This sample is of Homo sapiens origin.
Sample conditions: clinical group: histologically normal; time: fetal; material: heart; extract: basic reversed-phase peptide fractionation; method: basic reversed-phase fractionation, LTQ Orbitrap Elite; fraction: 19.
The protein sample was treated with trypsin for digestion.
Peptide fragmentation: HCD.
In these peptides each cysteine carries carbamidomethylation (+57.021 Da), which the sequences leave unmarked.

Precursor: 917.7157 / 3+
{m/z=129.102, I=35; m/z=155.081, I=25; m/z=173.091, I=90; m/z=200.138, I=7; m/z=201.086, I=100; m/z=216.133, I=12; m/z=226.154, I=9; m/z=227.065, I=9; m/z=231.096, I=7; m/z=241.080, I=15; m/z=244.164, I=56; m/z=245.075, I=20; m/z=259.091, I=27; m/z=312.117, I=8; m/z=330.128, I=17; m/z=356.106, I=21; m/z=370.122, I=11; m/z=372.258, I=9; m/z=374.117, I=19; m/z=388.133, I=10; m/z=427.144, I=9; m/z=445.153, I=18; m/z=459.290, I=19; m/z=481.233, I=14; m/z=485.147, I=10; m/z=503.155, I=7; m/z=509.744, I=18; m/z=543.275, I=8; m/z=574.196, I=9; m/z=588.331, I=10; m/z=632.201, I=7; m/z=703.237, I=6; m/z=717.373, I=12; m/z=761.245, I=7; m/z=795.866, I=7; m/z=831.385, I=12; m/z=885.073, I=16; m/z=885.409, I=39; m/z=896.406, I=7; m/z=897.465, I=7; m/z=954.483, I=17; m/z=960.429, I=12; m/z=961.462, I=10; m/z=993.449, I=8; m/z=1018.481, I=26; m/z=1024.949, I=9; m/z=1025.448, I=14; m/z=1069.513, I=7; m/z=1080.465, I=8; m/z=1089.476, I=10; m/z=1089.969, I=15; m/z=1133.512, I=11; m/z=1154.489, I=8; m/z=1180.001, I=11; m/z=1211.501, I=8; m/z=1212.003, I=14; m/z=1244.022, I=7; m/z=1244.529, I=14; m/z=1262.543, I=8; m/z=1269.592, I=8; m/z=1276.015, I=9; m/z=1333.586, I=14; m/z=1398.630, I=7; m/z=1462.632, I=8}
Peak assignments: 244.164: y_2 | 372.258: y_3 | 459.290: y_4 | 588.331: y_5 | 717.373: y_6 | 961.462: y_8 | 481.233: y_8 2+ | 1018.481: y_9 | 509.744: y_9 2+ | 1133.512: y_10 | 1262.543: y_11 | 1333.586: y_12 | 1462.632: y_13 | 795.866: y_14 2+ | 831.385: y_15 2+ | 960.429: y_17 2+ | 1024.949: y_18 2+ | 1089.476: y_19 2+ | 1211.501: y_21 2+ | 1276.015: y_22 2+ | 201.086: b_2 | 330.128: b_3 | 445.153: b_4 | 574.196: b_5 | 703.237: b_6 | 129.102: y_1-H2O | 226.154: y_2-H2O | 897.465: y_8-CH4SO | 954.483: y_9-CH4SO | 1069.513: y_10-CH4SO | 1244.529: y_11-H2O | 1269.592: y_12-CH4SO | 1398.630: y_13-CH4SO | 1080.465: y_19-H2O 2+ | 1244.022: y_22-CH4SO 2+ | 312.117: b_3-H2O | 427.144: b_4-H2O | 173.091: a_2 | 155.081: internal-GP | 200.138: internal-AK | 216.133: internal-SK | 227.065: internal-ED-H2O | 231.096: internal-EE-CO | 241.080: internal-EE-H2O | 245.075: internal-ED | 259.091: internal-EE | 356.106: internal-EED-H2O | 370.122: internal-EEE-H2O | 374.117: internal-EED | 388.133: internal-EEE | 1025.448: y_18 2+ isotope | 1089.969: y_19 2+ isotope | 1212.003: y_21 2+ isotope
Leading candidate: AEEDEEEEEAKEAEDGPM(+15.99)EESKPK
Reliability: 99%
Runners-up: none
Mods: oxidation on M18
Precursor error: +0.6 ppm
Explained intensity: 87%
Protein: Troponin T, cardiac muscle (TNNT2, P45379)